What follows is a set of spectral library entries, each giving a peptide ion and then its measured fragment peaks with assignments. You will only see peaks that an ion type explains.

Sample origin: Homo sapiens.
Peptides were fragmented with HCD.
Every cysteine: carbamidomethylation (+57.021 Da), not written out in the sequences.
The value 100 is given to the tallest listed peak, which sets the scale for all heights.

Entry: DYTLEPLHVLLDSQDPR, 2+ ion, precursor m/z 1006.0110
peak(175.119, 6) "y1"
peak(187.144, 3) "internal TL-CO"
peak(215.139, 2) "internal TL"
peak(237.134, 2) "internal HV"
peak(251.103, 6) "a2"
peak(255.145, 4) "y2-NH3"
peak(272.172, 100) "y2"
peak(279.097, 9) "b2"
peak(344.181, 2) "internal TLE"
peak(348.203, 5) "internal PLH"
peak(362.135, 13) "b3-H2O"
peak(380.145, 16) "b3"
peak(447.271, 4) "internal PLHV"
peak(463.302, 1) "internal LHVL"
peak(475.218, 7) "b4-H2O"
peak(493.228, 3) "b4"
peak(560.354, 3) "internal PLHVL"
peak(590.312, 1) "y10++"
peak(590.810, 2) "y10++ isotope"
peak(594.276, 1) "a5"
peak(602.288, 9) "y5"
peak(604.261, 2) "b5-H2O"
peak(622.271, 2) "b5"
peak(673.436, 2) "internal PLHVLL"
peak(695.377, 4) "y12++"
peak(717.316, 3) "y6"
peak(750.894, 2) "y13-H2O++"
peak(830.398, 4) "y7"
peak(832.409, 1) "b7"
peak(941.473, 3) "a8"
peak(943.483, 11) "y8"
peak(969.466, 7) "b8"
peak(1042.551, 7) "y9"
peak(1068.536, 4) "b9"
peak(1179.611, 8) "y10"
peak(1181.620, 3) "b10"
peak(1292.696, 2) "y11"
peak(1389.746, 24) "y12"
peak(1409.727, 3) "b12"
peak(1518.796, 3) "y13"
peak(1624.810, 1) "b14"
peak(1631.873, 2) "y14"
peak(1721.842, 1) "b15-H2O"
peak(1722.827, 2) "b15-NH3"
peak(1739.847, 12) "b15"
Match confidence: 99%

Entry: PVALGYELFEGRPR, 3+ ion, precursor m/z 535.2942
peak(120.082, 5) "immonium F"
peak(136.077, 23) "immonium Y"
peak(157.135, 11) "internal AL-CO"
peak(169.135, 100) "a2"
peak(171.114, 4) "internal VA"
peak(175.120, 12) "y1"
peak(185.130, 6) "internal AL"
peak(193.099, 17) "internal GY-CO"
peak(197.130, 42) "b2"
peak(221.094, 11) "internal GY"
peak(242.151, 7) "internal ALG"
peak(255.147, 5) "y2-NH3"
peak(265.120, 3) "internal YE-CO"
peak(268.167, 31) "b3"
peak(272.174, 26) "y2"
peak(293.115, 6) "internal YE"
peak(350.137, 9) "internal GYE"
peak(437.751, 14) "y7++"
peak(463.224, 5) "internal LGYE"
peak(468.272, 14) "y4-NH3"
peak(485.298, 28) "y4"
peak(583.809, 5) "y9++"
peak(597.315, 12) "y5-NH3"
peak(612.316, 34) "y10++"
peak(614.341, 7) "y5"
peak(668.859, 21) "y11++"
peak(704.378, 77) "y12++"
peak(744.384, 17) "y6-NH3"
peak(753.912, 20) "y13++"
peak(761.410, 11) "y6"
peak(857.468, 12) "y7-NH3"
peak(874.497, 6) "y7"
peak(986.515, 8) "y8-NH3"
peak(1003.539, 4) "y8"
peak(1206.599, 7) "y10-NH3"
Match confidence: 99%

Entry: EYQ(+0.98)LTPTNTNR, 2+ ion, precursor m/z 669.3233
peak(136.076, 37) "immonium Y"
peak(175.119, 12) "y1"
peak(265.119, 20) "a2"
peak(275.103, 13) "b2-H2O"
peak(293.113, 13) "b2"
peak(351.681, 8) "y6++"
peak(402.206, 5) "y7++"
peak(404.147, 15) "b3-H2O"
peak(422.158, 10) "b3"
peak(504.254, 5) "y4"
peak(684.340, 5) "y6-H2O"
peak(685.330, 4) "y6-NH3"
peak(702.354, 100) "y6"
peak(803.404, 31) "y7"
peak(916.483, 18) "y8"
peak(1045.530, 11) "y9"
Match confidence: 99%